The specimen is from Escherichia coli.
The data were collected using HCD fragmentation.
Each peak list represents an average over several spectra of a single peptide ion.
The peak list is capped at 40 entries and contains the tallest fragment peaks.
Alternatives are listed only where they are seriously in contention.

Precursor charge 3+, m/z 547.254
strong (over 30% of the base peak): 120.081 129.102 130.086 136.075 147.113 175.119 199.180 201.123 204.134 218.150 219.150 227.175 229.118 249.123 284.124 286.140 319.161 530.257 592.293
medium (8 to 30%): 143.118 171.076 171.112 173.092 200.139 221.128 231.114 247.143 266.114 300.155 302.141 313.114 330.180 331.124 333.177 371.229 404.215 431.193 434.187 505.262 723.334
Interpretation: IGDISTSNEMSTADAK - almost certain
Calculated mass: 1638.7407 Da
Share of listed intensity explained: 42%
Bonds covered: 9 of 15
Source protein: Uncharacterized protein YahO (yahO, P75694)
Residues: 40-55
Assignments: 129.102 [y1-H2O]; 592.293 [y6]; 218.150 [y2]; 147.113 [y1]; 286.140 [b3]; 201.123 [y2-NH3]; 130.086 [y1-NH3]; 723.334 [y7]; 505.262 [y5]; 404.215 [y4]; 313.114 [int(SNE-H2O)]; 143.118 [a2]; 333.177 [y3]; 171.112 [b2]; 331.124 [int(SNE)]; 200.139 [y2-H2O]